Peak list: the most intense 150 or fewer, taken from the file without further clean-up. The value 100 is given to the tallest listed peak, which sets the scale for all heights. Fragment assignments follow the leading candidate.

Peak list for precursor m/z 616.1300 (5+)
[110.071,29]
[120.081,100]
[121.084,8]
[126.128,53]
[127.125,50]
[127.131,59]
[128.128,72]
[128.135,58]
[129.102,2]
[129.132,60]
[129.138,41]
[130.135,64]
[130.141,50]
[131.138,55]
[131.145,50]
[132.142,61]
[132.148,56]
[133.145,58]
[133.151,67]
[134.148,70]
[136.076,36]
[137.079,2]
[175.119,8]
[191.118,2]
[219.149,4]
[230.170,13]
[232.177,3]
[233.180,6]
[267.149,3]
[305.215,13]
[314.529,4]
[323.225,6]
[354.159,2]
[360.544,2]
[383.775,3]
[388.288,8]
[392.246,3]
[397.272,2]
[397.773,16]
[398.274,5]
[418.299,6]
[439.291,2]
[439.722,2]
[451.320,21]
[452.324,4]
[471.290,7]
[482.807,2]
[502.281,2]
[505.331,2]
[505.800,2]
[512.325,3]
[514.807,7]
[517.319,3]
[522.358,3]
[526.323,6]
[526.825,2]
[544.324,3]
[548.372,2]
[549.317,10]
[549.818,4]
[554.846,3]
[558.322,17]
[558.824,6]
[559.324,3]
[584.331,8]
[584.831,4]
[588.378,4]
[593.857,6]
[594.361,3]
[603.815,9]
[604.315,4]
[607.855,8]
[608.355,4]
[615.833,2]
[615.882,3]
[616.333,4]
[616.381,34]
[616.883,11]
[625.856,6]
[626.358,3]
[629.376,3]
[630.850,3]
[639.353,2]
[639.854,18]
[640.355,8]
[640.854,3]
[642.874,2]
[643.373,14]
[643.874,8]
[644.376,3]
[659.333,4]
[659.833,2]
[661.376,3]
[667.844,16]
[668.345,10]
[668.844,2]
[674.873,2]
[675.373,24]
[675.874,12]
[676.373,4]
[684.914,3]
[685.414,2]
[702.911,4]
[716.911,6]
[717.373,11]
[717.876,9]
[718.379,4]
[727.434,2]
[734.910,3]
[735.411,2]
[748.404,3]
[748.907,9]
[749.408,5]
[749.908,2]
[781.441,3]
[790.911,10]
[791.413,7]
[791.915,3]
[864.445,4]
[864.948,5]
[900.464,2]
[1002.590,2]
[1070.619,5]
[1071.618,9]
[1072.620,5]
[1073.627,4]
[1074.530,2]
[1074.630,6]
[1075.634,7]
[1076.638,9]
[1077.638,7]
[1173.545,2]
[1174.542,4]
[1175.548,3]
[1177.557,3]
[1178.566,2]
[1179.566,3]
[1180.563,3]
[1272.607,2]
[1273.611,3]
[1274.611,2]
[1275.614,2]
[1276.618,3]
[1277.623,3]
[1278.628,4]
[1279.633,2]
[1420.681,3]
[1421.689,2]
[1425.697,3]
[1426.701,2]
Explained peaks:
immonium F	120.081
tag reporter	128.128
tag reporter	134.148
tag reporter	133.151
tag reporter	130.135
tag reporter	132.142
tag reporter	129.132
tag reporter	127.131
tag reporter	133.145
tag reporter	128.135
tag reporter	132.148
tag reporter	131.138
tag reporter	126.128
tag reporter	130.141
tag reporter	131.145
tag reporter	127.125
tag reporter	129.138
immonium Y	136.076
immonium H	110.071
b7²⁺	675.373
y1	451.320
b6²⁺	639.854
b5²⁺	558.322
b2²⁺	397.773
y8²⁺	667.844
intact tag	305.215
b7²⁺+i	675.874
y9²⁺	717.373
y8²⁺+i	668.345
b5-H2O²⁺	549.317
y10²⁺	790.911
y7²⁺	603.815
y9²⁺+i	717.876
b8²⁺	748.907
b6²⁺+i	640.355
immonium F+i	121.084
y10²⁺+i	791.413
b3²⁺	471.290
b4²⁺	514.807
b5²⁺+i	558.824
b8²⁺+i	749.408
b2²⁺+i	398.274
y11²⁺+i	864.948
y2	588.378
y7²⁺+i	604.315
y11²⁺	864.445
y8-NH3²⁺	659.333
y9²⁺+2i	718.379
b7²⁺+2i	676.373
y1+i	452.324
b5-H2O²⁺+i	549.818
b6²⁺+2i	640.854
b5²⁺+2i	559.324
y10²⁺+2i	791.915
b6-H2O²⁺	630.850
immonium Y+i	137.079
y8²⁺+2i	668.844
y8-NH3²⁺+i	659.833
b4-H2O²⁺	505.800
b8²⁺+2i	749.908
Proposed peptide: [TMTpro]-GK[TMTpro]M[Oxidation]SSYAFFVQTCREEHK[TMTpro], probability 99%
Theoretical neutral mass: 3075.6092 Da; Explained intensity: 79%; Measured neutral mass: 3075.614 Da; Order not fixed by the main ion series: G1-K2, T12-E16

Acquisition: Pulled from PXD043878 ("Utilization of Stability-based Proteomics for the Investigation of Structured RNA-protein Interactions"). Source species: Homo sapiens. Sample conditions: strain: LNCaP; material: nuclear lysate. The proteins had been digested by trypsin. Mass spectrometer: Orbitrap Exploris 480. Fragmentation method: HCD.